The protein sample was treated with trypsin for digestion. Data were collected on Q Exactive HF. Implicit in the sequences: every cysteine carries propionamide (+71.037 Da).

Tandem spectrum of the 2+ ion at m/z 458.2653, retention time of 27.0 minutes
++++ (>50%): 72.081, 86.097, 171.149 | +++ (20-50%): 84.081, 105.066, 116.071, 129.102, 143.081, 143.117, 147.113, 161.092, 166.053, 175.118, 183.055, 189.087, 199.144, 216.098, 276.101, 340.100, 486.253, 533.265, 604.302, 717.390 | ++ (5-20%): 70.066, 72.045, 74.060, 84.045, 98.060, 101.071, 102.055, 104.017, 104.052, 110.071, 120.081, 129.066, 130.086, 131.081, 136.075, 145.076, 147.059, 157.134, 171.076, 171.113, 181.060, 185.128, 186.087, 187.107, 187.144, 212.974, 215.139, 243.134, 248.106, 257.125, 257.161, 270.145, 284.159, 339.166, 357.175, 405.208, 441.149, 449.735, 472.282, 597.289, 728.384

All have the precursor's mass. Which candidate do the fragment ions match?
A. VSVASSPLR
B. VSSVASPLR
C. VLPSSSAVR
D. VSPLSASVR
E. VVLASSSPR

E; VVLASSSPR. Matched ions (b and y): 3 for A, 3 for B, 1 for C, 3 for D and 5 for E.

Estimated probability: 0.95
Fragment assignments: 70.066: imm. P, 72.081: imm. V, 86.097: imm. L/I, 171.149: a2, 175.118: y1, 199.144: b2, 533.265: y5, 604.302: y6, 717.390: y7